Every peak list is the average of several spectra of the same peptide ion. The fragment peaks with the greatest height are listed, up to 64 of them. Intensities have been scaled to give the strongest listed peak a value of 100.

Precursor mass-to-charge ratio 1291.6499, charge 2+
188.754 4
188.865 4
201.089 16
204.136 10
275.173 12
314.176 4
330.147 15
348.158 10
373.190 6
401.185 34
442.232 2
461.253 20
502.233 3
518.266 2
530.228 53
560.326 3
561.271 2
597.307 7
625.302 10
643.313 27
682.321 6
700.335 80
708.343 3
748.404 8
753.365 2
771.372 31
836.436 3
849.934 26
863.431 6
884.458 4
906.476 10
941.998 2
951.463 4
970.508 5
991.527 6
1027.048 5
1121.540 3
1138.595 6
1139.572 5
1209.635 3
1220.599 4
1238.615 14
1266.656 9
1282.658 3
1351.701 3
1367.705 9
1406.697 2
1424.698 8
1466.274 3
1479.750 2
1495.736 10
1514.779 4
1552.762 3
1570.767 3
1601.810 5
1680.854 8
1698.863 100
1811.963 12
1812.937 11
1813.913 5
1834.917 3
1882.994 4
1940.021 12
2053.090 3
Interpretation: Q(pyro)AFAELGALPSFTGAFKDSTVWAGK (prob. 0.99)
Modified residues: cyclisation to pyroglutamate on Q1
Chemical formula: C121H176N28O35
Calculated mass: 2581.2853 Da
Matched intensity: 83%
Stretches of unproven order: Q1-F3, S19-T20, G24-K25
Matched peaks:
188.754 4 ?
188.865 4 ?
201.089 16 internal AE
204.136 10 y2
275.173 12 y3
314.176 4 internal AEL
330.147 15 b3
348.158 10 internal FAE
373.190 6 a4
401.185 34 b4
442.232 2 ?
461.253 20 y4
502.233 3 a5
518.266 2 ?
530.228 53 b5
560.326 3 y5
561.271 2 internal PSFTGA
597.307 7 ?
625.302 10 b6-H2O
643.313 27 b6
682.321 6 b7-H2O
700.335 80 b7
708.343 3 ?
748.404 8 y7
753.365 2 b8-H2O
771.372 31 b8
836.436 3 ?
849.934 26 y16(2+)
863.431 6 y8
884.458 4 b9
906.476 10 y17(2+)
941.998 2 y18(2+)
951.463 4 ?
970.508 5 y19(2+)
991.527 6 y9
1027.048 5 y20(2+)
1121.540 3 ?
1138.595 6 y10
1139.572 5 ?
1209.635 3 y11
1220.599 4 ?
1238.615 14 ?
1266.656 9 y12
1282.658 3 parent-H2O(2+)
1351.701 3 ?
1367.705 9 y13
1406.697 2 ?
1424.698 8 ?
1466.274 3 ?
1479.750 2 ?
1495.736 10 ?
1514.779 4 y14
1552.762 3 ?
1570.767 3 ?
1601.810 5 y15
1680.854 8 y16-H2O
1698.863 100 y16
1811.963 12 ?
1812.937 11 ?
1813.913 5 ?
1834.917 3 b18
1882.994 4 y18
1940.021 12 y19
2053.090 3 y20

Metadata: The sample material stems from Escherichia coli. MS/MS fragmentation: HCD.